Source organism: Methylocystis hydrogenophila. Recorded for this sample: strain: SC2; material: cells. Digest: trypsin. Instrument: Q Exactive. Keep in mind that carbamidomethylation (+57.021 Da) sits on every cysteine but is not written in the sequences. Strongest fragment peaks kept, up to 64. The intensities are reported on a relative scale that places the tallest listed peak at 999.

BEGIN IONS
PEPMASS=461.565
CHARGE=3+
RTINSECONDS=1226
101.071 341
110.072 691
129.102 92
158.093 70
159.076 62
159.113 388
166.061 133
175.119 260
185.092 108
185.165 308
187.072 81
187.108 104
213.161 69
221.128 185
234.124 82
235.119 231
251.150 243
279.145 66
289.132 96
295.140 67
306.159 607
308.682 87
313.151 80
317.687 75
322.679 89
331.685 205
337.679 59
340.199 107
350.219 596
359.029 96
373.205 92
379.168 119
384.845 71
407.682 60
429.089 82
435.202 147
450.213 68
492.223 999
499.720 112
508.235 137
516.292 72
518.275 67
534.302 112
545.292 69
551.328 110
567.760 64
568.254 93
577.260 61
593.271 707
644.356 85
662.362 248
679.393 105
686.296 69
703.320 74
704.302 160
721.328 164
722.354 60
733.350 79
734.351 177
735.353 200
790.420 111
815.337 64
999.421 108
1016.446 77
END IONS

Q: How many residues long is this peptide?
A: It contains 12 residues.

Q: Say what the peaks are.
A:
y(1) +R: 175.119
y(2) +M: 306.159
y(3) +E: 435.202
y(4) +G: 492.223
y(5) +T: 593.271
y(6) +Q: 721.328
b(2) +VI: 213.161
b(3) +H: 350.219
b(5) +PS: 534.302
b(6) +Q: 662.362
b(6)^2+: 331.685
b(7) +Q: 790.420
y(1)-NH3: 158.093
y(2)-NH3: 289.132
y(6)-H2O: 703.320
y(6)-NH3: 704.302
y(9)-NH3: 1016.446
y(9)-H2O^2+: 508.235
y(10)-NH3^2+: 577.260
b(5)-H2O: 516.292
b(6)-H2O: 644.356
b(6)-H2O^2+: 322.679
a(2): 185.165
int TG: 159.076
int PS: 185.092
int GE: 187.072
int HP: 235.119
int IH: 251.150
int PSQ-H2O: 295.140
int PSQ: 313.151
imm. Q: 101.071
imm. H: 110.072

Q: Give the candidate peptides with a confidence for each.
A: VIHPSQQTGEMR
Assignment confidence: firm

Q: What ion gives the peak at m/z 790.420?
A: Ion: b(7). m/z: 790.420. Corresponds to the first 7 residues (VIHPSQQ), charge 1+.

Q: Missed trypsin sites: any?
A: Zero missed sites.

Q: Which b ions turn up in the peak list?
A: b2, b3, b5, b6 and b7.